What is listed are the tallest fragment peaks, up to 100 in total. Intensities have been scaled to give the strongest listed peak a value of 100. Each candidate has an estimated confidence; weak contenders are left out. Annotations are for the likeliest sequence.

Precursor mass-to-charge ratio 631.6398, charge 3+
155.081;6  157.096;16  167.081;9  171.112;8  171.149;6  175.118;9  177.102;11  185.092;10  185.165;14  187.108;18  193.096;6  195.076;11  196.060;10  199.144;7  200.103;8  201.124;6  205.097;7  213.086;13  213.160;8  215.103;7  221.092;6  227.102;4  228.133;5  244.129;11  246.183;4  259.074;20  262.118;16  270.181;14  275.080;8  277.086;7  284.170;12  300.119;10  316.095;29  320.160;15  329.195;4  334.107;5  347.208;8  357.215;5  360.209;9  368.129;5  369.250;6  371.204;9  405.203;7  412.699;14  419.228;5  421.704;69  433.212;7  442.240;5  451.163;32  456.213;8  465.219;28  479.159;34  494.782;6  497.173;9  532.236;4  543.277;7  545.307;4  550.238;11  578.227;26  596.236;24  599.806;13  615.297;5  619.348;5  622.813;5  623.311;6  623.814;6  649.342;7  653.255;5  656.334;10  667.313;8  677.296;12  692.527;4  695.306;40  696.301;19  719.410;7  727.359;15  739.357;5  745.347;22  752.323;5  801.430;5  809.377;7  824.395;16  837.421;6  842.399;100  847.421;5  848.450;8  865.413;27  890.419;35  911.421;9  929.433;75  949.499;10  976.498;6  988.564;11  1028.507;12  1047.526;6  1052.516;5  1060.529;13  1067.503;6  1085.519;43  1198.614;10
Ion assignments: 284.170 y2 +HK, 371.204 y3 +S, 442.240 y4 +A, 745.347 y7 +DST, 842.399 y8 +P, 421.704 y8++, 929.433 y9 +S, 465.219 y9++, 1028.507 y10 +V, 1085.519 y11 +G, 1198.614 y12 +I, 599.806 y12++, 649.342 y13++ +V, 277.086 b2 +EM[Oxidation], 334.107 b3 +G, 497.173 b4 +Y, 596.236 b5 +V, 695.306 b6 +V, 865.413 b8 +IG, 177.102 y3-H2O++, 824.395 y8-H2O, 412.699 y8-H2O++, 911.421 y9-H2O, 456.213 y9-H2O++, 1067.503 y11-H2O, 213.086 b2-CH4SO, 259.074 b2-H2O, 316.095 b3-H2O, 479.159 b4-H2O, 532.236 b5-CH4SO, 578.227 b5-H2O, 677.296 b6-H2O, 667.313 a6, 837.421 a8, 157.096 internal GV, 167.081 internal SP-H2O, 171.112 internal IG, 171.149 internal VV-CO, 185.092 internal SP, 185.165 internal VI-CO, 187.108 internal VS, 193.096 internal GY-CO, 199.144 internal VV, 213.160 internal VI, 221.092 internal GY, 244.129 internal GVS, 270.181 internal VIG, 300.119 internal SPD, 320.160 internal GYV, 357.215 internal IGVS, 368.129 internal M[Oxidation]GY, 369.250 internal VVIG, 419.228 internal GYVV
Likeliest peptide: EM[Oxidation]GYVVIGVSPDSTASHK [99%]
Elemental formula: C81H129N21O29S
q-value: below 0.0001
Residues the ladder does not order: E1-M2, D12-T14, H17-K18

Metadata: Biological source: Aquifex aeolicus. Experimental condition: strain: VF5; material: cells; medium: SME mineral medium with thiosulfate under H2/CO2; time: late exponential phase; extract: total protein extract (5% SDS), S-Trap digestion. Digestion of the proteins employed trypsin. Instrument: Q Exactive; fragmentation: HCD.